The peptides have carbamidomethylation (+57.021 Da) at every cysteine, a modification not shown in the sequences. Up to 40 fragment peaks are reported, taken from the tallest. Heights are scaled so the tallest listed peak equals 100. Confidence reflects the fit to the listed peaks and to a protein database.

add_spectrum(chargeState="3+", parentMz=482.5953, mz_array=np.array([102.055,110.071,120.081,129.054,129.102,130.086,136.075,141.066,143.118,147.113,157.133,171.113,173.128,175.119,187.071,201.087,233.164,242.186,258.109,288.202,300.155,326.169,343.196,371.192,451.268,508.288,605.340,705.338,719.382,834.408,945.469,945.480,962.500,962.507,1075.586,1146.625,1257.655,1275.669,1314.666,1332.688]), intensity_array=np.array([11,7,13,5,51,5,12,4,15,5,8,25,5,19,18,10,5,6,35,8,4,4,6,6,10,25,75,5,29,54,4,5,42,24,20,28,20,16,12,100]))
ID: LGEALKDNPGYLR, 99%
Elemental formula: C64H104N18O20 | Monoisotopic mass: 1444.7674 Da | Share of listed intensity explained: 78% | Cleavages seen: 12 of 12 | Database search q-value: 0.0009 | Order not fixed by the main ion series: none
Peak identities: 102.055 -> Imm-E | 136.075 -> Imm-Y | 143.118 -> a2 | 171.113 -> b2 | 175.119 -> y1 | 187.071 -> int(GE) | 201.087 -> int(EA) | 242.186 -> int(LK) | 258.109 -> int(GEA) | 288.202 -> y2 | 300.155 -> b3 | 343.196 -> a4 | 371.192 -> b4 | 451.268 -> y3 | 508.288 -> y4 | 605.340 -> y5 | 719.382 -> y6 | 834.408 -> y7 | 945.480 -> y8-NH3 | 962.507 -> y8 | 1075.586 -> y9 | 1146.625 -> y10 | 1257.655 -> y11-H2O | 1275.669 -> y11 | 1314.666 -> y12-H2O | 1332.688 -> y12

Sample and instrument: The biological material was derived from Nematostella vectensis. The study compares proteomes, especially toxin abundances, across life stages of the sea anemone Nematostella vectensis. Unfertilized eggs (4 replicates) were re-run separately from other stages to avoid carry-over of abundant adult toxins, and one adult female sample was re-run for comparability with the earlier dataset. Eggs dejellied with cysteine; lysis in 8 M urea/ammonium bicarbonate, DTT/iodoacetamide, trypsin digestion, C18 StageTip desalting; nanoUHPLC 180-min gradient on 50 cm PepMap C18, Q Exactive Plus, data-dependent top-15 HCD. Protein cleavage by trypsin. Fragment peaks have been charge-reduced to 1+ wherever their charge could be determined.